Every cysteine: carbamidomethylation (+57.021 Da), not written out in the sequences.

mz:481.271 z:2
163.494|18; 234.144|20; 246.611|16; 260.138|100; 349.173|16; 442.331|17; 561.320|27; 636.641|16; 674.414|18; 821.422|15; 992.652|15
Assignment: TWILVDSK (confidence 99%)
Modifications: none
Chemical formula: C45H72N10O13
Theoretical neutral mass: 960.5280 Da
Matched intensity: 65%
Bonds covered: 4 of 7
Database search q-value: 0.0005
From protein: Candidate secreted effector protein (y62h9a.3, Q9XWT5)
Position in protein: 146-153
Measured neutral mass: 960.527 Da
Residues whose order the peaks leave open: T1-W2, L4-V5, S7-K8
Peak annotations: 234.144 = y2; 349.173 = y3; 561.320 = y5; 674.414 = y6; 260.138 = a2

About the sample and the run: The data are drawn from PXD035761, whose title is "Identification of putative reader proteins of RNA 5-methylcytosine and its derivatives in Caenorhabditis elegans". Origin (species): Caenorhabditis elegans. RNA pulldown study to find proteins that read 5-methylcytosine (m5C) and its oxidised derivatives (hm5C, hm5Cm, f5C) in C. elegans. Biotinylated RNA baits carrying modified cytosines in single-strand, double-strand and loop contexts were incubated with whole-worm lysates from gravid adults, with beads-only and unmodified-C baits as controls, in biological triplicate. The proteins underwent trypsin digestion. Data were collected on Q Exactive. Fragments with a clear isotope pattern were recalculated as singly charged ions.